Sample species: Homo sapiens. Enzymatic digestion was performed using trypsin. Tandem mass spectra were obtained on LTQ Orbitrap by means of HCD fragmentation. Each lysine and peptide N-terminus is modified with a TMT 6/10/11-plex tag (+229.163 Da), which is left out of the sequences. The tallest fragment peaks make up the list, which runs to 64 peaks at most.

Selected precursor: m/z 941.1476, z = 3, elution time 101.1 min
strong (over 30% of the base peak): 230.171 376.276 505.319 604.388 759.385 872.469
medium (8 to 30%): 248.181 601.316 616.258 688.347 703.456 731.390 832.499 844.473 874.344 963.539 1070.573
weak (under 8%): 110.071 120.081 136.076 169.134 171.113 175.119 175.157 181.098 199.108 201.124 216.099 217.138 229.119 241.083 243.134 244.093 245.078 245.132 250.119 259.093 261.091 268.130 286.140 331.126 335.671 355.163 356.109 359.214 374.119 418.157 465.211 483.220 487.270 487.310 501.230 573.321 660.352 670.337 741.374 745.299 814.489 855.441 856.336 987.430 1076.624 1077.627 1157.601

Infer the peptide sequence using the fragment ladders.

The precursor sits at m/z 941.1476 with charge 3+, so the neutral mass is 2820.421 Da.

With water plus a proton (19.018) as the starting point, the y ladder from the C-terminus reads:
y1 376.276: +357.258 = K(+229.16)
y2 505.319: +129.043 = E
y3 604.388: +99.069 = V
y4 703.456: +99.068 = V
y5 832.499: +129.043 = E
y6 963.539: +131.040 = M
y7 1076.624: +113.085 = L/I
Mass difference, last y ion to MH+: 1744.80 = an unassigned stretch

We read the b series from the N-terminus, starting from a proton (1.007):
b1 359.214: +358.207 = E with the terminal +229.16
b2 487.270: +128.056 = Q
b3 601.316: +114.046 = N
b4 688.347: +87.031 = S
b5 759.385: +71.038 = A
b6 872.469: +113.084 = L/I
b8 1070.573: +198.104 = a gap that may be P + T (this step gives no order)
b9 1157.601: +87.028 = S

Across the two ladders, b 1157.601 to the complement of y 1076.624: 588.21 = an unassigned stretch

Combined: EQNSAL{198.104}S{588.21}LMEVVEK. These steps give only the mass of each gap. L stands for leucine or isoleucine, which have the same mass.

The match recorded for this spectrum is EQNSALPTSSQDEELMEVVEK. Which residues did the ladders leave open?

198.104 Da is PT, whose residues add up to 198.100.
588.21 Da is SQDEE, whose residues add up to 588.203.
The whole peptide comes to 2820.410 Da, against 2820.421 measured.

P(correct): 0.99
Peak assignments:
mz,ion
171.113,internal-PT-CO
181.098,internal-PT-H2O
199.108,internal-PT
201.124,internal-EV-CO
216.099,internal-SQ
217.138,internal-LM-CO
229.119,internal-EV
230.171,tag ion
241.083,internal-EE-H2O
243.134,internal-EL
244.093,internal-QD
245.078,internal-DE
245.132,internal-LM
259.093,internal-EE
261.091,internal-ME
268.130,internal-PTS-H2O
286.140,internal-PTS
331.126,internal-SQD
356.109,internal-DEE-H2O
359.214,b1
374.119,internal-DEE
376.276,y1
418.157,internal-SSQD
487.270,b2
487.310,y2-H2O
501.230,internal-PTSSQ
505.319,y2
573.321,a3
601.316,b3
604.388,y3
616.258,internal-PTSSQD
660.352,a4
670.337,b4-H2O
688.347,b4
703.456,y4
731.390,a5
741.374,b5-H2O
759.385,b5
814.489,y5-H2O
832.499,y5
844.473,a6
855.441,b6-NH3
872.469,b6
963.539,y6
1070.573,b8
1076.624,y7
1077.627,y7 iso1
1157.601,b9